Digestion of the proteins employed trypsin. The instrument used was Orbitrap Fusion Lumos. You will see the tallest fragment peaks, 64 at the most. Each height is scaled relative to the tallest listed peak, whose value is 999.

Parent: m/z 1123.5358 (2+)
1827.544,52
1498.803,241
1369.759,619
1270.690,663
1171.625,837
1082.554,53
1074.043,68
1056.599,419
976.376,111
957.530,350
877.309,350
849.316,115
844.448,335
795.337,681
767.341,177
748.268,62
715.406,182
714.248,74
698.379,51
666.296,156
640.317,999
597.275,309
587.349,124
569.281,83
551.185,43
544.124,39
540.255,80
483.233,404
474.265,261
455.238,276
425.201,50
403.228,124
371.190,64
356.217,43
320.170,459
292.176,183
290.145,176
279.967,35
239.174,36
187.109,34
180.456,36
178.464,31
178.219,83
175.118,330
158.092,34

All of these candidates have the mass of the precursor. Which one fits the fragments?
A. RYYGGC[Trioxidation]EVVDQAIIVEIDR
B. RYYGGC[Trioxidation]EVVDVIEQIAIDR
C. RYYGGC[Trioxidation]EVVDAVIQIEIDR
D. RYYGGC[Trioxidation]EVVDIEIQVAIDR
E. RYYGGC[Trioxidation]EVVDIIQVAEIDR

Choice B, RYYGGC[Trioxidation]EVVDVIEQIAIDR. How many b and y ions match? 15 for A, 20 for B, 15 for C, 16 for D and 15 for E.

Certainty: 90%
Identified fragments: 1171.625: y10, 1270.690: y11, 1369.759: y12, 320.170: b2, 1056.599: y9, 483.233: b3, 877.309: b7, 957.530: y8, 844.448: y7, 175.118: y1, 597.275: b5, 455.238: a3, 474.265: y4, 1498.803: y13, 292.176: a2, 715.406: y6, 290.145: y2, 403.228: y3, 587.349: y5, 849.316: a7, 976.376: b8, 569.281: a5, 540.255: b4, 371.190: internal IEQ, 748.268: b6, 698.379: y6-NH3, 158.092: y1-NH3